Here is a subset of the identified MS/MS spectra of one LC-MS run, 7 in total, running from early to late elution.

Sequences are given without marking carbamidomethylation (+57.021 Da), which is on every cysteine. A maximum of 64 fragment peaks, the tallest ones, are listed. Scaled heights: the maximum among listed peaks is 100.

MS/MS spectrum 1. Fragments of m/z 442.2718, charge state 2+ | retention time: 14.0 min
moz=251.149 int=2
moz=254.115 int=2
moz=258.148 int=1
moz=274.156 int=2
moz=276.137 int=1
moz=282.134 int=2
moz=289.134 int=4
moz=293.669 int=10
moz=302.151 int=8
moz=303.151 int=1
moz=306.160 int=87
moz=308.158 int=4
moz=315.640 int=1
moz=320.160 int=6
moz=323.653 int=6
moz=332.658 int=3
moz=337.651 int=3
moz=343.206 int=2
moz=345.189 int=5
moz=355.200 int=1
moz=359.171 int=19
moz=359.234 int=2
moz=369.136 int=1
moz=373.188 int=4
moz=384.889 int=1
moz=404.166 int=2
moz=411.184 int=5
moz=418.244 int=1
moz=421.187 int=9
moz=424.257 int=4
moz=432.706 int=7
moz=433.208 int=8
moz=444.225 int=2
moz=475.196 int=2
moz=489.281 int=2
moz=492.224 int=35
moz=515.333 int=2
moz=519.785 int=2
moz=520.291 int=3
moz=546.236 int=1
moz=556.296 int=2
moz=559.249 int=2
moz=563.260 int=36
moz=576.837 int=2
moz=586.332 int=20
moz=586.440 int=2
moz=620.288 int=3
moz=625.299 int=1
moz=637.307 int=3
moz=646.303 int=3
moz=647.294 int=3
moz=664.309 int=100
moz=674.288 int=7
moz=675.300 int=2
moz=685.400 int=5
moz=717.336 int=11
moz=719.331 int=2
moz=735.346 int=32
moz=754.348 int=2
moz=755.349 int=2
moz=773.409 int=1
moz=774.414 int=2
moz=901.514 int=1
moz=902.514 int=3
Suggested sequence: VVVPATAAR (confidence 90%)
PTMs: none | Calculated monoisotopic mass: 882.5287 Da | Intensity explained: 8% | Observed mass: 882.529 Da | Stretches of unproven order: T6-R9
Ion assignments: {"418.244": "y4", "489.281": "y5", "586.332": "y6", "293.669": "y6++", "685.400": "y7", "343.206": "y7++"}

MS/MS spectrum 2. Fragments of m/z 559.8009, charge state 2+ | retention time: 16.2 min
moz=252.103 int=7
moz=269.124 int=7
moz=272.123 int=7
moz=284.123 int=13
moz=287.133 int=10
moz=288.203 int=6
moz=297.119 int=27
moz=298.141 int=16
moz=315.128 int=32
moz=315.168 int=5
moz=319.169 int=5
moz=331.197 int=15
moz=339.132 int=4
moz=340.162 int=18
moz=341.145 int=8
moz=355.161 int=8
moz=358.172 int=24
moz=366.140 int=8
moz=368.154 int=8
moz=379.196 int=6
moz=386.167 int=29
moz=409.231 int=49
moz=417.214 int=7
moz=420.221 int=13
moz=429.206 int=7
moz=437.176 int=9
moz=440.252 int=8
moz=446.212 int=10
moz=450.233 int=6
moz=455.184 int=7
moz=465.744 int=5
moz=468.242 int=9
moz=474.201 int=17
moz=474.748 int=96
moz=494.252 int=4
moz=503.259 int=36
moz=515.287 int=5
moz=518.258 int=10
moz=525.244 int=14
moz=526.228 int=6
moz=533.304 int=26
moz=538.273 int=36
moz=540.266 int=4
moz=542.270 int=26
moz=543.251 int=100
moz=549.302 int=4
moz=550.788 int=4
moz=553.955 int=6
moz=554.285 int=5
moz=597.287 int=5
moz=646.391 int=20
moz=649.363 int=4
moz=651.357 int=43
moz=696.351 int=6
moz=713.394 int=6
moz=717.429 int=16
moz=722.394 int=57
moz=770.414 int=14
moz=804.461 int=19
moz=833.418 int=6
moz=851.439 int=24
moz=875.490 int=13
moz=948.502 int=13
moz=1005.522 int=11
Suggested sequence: LGPEALEPHR (confidence 99%)
PTMs: none | Calculated monoisotopic mass: 1117.5880 Da | Intensity explained: 41% | Observed mass: 1117.587 Da | Stretches of unproven order: P8-R10
Ion assignments: {"409.231": "y3", "538.273": "y4", "651.357": "y5", "722.394": "y6", "851.439": "y7", "474.748": "y8++", "503.259": "y9++", "468.242": "b5", "417.214": "y7-H2O++", "465.744": "y8-H2O++", "494.252": "y9-H2O++", "379.196": "b4-H2O", "450.233": "b5-H2O", "440.252": "a5", "284.123": "int. GPE", "298.141": "int. PEA", "355.161": "int. GPEA", "540.266": "int. PEALE"}
Looks chimeric with: ENASAIITGSR, 2+, precursor 559.80. Ions: b3 315.128, y4 420.221, y5 533.304, y6 646.391, y7 717.429, y8 804.461, y9 875.490

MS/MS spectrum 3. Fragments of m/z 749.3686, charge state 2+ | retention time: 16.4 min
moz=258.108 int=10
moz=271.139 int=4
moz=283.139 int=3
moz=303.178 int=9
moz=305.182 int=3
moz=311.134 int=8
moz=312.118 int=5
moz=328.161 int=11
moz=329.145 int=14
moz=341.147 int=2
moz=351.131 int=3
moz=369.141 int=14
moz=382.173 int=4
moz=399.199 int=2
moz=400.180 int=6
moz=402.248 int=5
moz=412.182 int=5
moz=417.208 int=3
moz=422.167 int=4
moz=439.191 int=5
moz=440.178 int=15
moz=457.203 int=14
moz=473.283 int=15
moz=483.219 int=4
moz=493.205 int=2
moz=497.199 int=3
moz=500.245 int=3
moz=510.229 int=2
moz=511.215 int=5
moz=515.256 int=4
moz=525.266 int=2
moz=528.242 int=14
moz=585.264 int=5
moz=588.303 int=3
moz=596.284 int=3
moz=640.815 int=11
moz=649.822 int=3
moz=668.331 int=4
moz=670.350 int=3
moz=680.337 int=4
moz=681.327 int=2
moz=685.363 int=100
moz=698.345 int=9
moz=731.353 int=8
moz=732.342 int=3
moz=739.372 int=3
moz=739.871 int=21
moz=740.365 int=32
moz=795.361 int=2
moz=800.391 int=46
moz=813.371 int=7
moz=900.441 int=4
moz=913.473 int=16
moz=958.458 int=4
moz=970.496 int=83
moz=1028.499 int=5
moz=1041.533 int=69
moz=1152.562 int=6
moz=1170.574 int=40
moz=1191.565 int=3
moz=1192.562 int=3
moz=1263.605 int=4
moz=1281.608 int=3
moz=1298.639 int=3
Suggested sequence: GAAQEAGLDPDAVQR (confidence 99%)
PTMs: none | Calculated monoisotopic mass: 1496.7219 Da | Intensity explained: 82% | Observed mass: 1496.723 Da | Stretches of unproven order: G1-A3, P10-D11, Q14-R15
Ion assignments: {"303.178": "y2", "402.248": "y3", "473.283": "y4", "685.363": "y6", "800.391": "y7", "913.473": "y8", "970.496": "y9", "1041.533": "y10", "1170.574": "y11", "1298.639": "y12", "649.822": "y12++", "328.161": "b4", "457.203": "b5", "528.242": "b6", "585.264": "b7", "698.345": "b8", "813.371": "b9", "668.331": "y6-NH3", "1152.562": "y11-H2O", "1281.608": "y12-NH3", "640.815": "y12-H2O++", "311.134": "b4-NH3", "439.191": "b5-H2O", "440.178": "b5-NH3", "510.229": "b6-H2O", "511.215": "b6-NH3", "680.337": "b8-H2O", "681.327": "b8-NH3", "795.361": "b9-H2O", "500.245": "a6", "670.350": "a8", "740.365": "precursor-H2O++", "258.108": "int. QE", "271.139": "int. AAQ", "329.145": "int. AQE", "400.180": "int. AAQE"}

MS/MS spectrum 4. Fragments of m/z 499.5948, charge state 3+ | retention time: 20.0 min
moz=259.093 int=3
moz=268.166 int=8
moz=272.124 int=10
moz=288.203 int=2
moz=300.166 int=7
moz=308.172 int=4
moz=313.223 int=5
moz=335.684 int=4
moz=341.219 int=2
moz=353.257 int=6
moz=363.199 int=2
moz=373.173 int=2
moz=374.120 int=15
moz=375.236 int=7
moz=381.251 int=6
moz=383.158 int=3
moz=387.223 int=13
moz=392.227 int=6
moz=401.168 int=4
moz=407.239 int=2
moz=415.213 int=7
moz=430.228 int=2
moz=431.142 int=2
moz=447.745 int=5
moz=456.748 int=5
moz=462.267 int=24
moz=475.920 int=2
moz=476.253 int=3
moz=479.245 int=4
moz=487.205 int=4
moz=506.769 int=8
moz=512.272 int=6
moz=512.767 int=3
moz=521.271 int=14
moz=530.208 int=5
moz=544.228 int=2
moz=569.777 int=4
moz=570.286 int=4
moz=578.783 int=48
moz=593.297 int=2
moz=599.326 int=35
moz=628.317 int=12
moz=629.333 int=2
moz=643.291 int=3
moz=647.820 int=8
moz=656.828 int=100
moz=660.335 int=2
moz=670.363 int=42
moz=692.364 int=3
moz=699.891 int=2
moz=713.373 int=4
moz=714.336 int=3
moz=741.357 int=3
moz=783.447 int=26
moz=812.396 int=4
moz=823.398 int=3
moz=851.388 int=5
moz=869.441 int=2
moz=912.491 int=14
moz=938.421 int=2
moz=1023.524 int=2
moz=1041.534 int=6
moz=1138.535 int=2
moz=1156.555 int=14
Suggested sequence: ALGVDEELAHSSIR (confidence 99%)
PTMs: none | Calculated monoisotopic mass: 1495.7631 Da | Intensity explained: 77% | Observed mass: 1495.763 Da | Stretches of unproven order: I13-R14
Ion assignments: {"288.203": "y2", "375.236": "y3", "462.267": "y4", "599.326": "y5", "300.166": "y5++", "670.363": "y6", "335.684": "y6++", "783.447": "y7", "392.227": "y7++", "912.491": "y8", "456.748": "y8++", "1041.534": "y9", "521.271": "y9++", "1156.555": "y10", "578.783": "y10++", "628.317": "y11++", "656.828": "y12++", "713.373": "y13++", "341.219": "b4", "714.336": "b7", "447.745": "y8-H2O++", "1023.524": "y9-H2O", "569.777": "y10-H2O++", "647.820": "y12-H2O++", "313.223": "a4", "259.093": "int. EE", "272.124": "int. GVD", "374.120": "int. DEE", "401.168": "int. GVDE", "487.205": "int. DEEL"}

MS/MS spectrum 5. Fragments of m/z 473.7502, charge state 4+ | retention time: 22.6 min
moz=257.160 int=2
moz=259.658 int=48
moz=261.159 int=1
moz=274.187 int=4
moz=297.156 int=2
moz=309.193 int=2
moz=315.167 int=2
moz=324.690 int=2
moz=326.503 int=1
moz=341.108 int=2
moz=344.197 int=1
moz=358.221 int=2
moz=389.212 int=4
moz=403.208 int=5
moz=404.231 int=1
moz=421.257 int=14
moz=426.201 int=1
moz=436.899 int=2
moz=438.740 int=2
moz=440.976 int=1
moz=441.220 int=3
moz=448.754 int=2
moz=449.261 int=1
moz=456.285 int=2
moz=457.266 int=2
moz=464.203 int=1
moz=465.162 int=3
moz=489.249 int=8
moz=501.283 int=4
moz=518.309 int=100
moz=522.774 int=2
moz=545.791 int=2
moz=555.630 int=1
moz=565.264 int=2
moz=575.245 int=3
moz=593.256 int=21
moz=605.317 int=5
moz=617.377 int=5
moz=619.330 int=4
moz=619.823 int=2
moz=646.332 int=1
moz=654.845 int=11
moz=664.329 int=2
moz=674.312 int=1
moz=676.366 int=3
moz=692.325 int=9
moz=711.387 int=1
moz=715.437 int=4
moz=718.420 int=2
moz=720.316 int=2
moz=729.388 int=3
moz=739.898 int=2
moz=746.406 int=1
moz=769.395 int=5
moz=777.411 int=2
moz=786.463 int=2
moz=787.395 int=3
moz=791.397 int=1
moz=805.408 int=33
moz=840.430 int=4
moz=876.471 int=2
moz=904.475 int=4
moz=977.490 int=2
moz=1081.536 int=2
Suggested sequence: LQGDGLAFIHAGGTLHER (confidence 90%)
PTMs: none | Calculated monoisotopic mass: 1890.9700 Da | Intensity explained: 11% | Observed mass: 1890.972 Da | Stretches of unproven order: L1-D4, A7-F8, G12-L15, H16-R18
Ion assignments: {"441.220": "y3", "769.395": "y7", "840.430": "y8", "977.490": "y9", "489.249": "y9++", "326.503": "y9+++", "545.791": "y10++", "654.845": "y12++", "436.899": "y12+++", "711.387": "y13++", "739.898": "y14++", "646.332": "y12-NH3++"}
Looks chimeric with: LVKDYGEVPFVR, 3+, precursor 474.60. Ions: y2 274.187, y3 421.257, b4 456.285, y4 518.309, y5 617.377, b6 676.366, b7 805.408, b8 904.475, y9 1081.536

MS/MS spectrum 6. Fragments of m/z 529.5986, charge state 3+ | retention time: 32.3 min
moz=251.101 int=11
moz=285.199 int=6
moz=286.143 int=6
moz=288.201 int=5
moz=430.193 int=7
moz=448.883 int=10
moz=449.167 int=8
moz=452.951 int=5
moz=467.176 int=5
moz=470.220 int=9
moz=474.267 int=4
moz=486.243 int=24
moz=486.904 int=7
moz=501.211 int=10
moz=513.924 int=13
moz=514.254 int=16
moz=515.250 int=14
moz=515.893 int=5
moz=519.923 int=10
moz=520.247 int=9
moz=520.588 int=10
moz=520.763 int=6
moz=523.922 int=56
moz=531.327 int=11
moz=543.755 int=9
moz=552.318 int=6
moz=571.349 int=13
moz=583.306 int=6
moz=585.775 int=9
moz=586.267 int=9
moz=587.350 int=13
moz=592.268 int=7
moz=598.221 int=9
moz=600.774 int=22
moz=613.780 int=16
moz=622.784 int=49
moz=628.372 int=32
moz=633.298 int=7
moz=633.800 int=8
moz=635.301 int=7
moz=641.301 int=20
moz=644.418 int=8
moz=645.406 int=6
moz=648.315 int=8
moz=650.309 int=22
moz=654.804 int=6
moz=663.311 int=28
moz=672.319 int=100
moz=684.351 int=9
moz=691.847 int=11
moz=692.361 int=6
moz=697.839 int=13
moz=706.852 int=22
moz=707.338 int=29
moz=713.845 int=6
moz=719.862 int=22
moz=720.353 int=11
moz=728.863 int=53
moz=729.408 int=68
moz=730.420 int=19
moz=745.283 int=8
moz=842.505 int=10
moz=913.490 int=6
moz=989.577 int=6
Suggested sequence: DTSYMFITGPDVIK (confidence 90%)
PTMs: none | Calculated monoisotopic mass: 1585.7698 Da | Intensity explained: 22% | Observed mass: 1585.774 Da | Stretches of unproven order: D1-Y4, P10-K14
Ion assignments: {"571.349": "y5", "628.372": "y6", "729.408": "y7", "842.505": "y8", "989.577": "y9", "467.176": "b4", "598.221": "b5", "745.283": "b6", "449.167": "b4-H2O", "523.922": "precursor-NH3+++"}

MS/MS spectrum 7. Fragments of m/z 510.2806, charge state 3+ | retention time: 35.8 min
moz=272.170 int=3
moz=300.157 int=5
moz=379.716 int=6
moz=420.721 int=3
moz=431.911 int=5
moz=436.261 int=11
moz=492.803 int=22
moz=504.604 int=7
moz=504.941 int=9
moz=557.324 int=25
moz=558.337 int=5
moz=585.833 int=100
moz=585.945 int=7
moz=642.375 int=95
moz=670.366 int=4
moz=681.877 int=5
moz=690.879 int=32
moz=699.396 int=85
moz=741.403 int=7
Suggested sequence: MNLGELLAELNRR (confidence 99%)
PTMs: none | Calculated monoisotopic mass: 1527.8191 Da | Intensity explained: 94% | Observed mass: 1527.820 Da | Stretches of unproven order: A8-R13
Ion assignments: {"379.716": "y6++", "436.261": "y7++", "492.803": "y8++", "557.324": "y9++", "585.833": "y10++", "642.375": "y11++", "699.396": "y12++", "670.366": "y5-NH3", "741.403": "y6-NH3", "690.879": "y12-NH3++", "504.604": "precursor-NH3+++", "300.157": "int. LGE", "504.941": "precursor-NH3+++ 13C"}

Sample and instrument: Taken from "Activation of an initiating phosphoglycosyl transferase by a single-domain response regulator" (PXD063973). The sample is from Myxococcus xanthus DK 1622. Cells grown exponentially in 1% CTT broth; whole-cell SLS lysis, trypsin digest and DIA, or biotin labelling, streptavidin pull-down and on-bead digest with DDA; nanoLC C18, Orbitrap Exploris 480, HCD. Recorded for this sample: strain: DK1622 background; material: cells. enzyme=trypsin. Setup: Orbitrap Exploris 480, HCD.